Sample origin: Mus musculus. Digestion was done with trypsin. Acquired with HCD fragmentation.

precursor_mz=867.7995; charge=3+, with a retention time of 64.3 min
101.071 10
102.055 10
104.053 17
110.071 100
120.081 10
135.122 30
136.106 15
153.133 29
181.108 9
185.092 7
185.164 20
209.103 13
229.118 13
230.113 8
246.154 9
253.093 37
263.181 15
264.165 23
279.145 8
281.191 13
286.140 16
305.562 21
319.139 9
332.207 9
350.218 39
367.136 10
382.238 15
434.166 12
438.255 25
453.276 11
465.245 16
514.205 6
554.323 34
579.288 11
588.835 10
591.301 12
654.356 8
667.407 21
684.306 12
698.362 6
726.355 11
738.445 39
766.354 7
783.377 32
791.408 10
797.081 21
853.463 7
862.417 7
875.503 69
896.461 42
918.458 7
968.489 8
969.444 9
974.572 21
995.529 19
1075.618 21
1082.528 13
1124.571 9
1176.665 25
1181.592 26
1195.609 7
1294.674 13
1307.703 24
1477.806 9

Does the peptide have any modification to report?
Yes, as follows: a heavy SILAC label on K24.

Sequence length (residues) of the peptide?
24 residues long.

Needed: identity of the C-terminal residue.
K (lysine).

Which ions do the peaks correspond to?
- y1 +K[Label:13C(6)], 153.133
- y2 +Q, 281.191
- y3 +T, 382.238
- y4 +A, 453.276
- y5 +T, 554.323
- y6 +I, 667.407
- y7 +A, 738.445
- y8 +H, 875.503
- y8²⁺, 438.255
- y9 +V, 974.572
- y10 +T, 1075.618
- y11 +T, 1176.665
- y11²⁺, 588.835
- y12 +M, 1307.703
- y12²⁺, 654.356
- y14 +GL, 1477.806
- y16²⁺ +VE, 853.463
- y22³⁺, 797.081
- b3 +VIH, 350.218
- b4 +D, 465.245
- b5 +N, 579.288
- b6 +F, 726.355
- b7 +G, 783.377
- b8 +I, 896.461
- b9 +V, 995.529
- b10 +E, 1124.571
- b11 +G, 1181.592
- b11²⁺, 591.301
- b12 +L, 1294.674
- y1-H2O, 135.122
- y1-NH3, 136.106
- y2-H2O, 263.181
- y2-NH3, 264.165
- b3-H2O, 332.207
- b7-NH3, 766.354
- a2, 185.164
- a6, 698.362
- HA-CO internal, 181.108
- HA internal, 209.103
- VE internal, 229.118
- TQ internal, 230.113
- HD internal, 253.093
- VEG internal, 286.140
- NFG internal, 319.139
- HDN internal, 367.136
- DNFG internal, 434.166
- HDNF internal, 514.205
- immonium Q, 101.071
- immonium E, 102.055
- immonium M, 104.053
- immonium H, 110.071
- immonium F, 120.081

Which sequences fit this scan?
VIHDNFGIVEGLMTTVHAITATQK[Label:13C(6)] (prob. 0.99)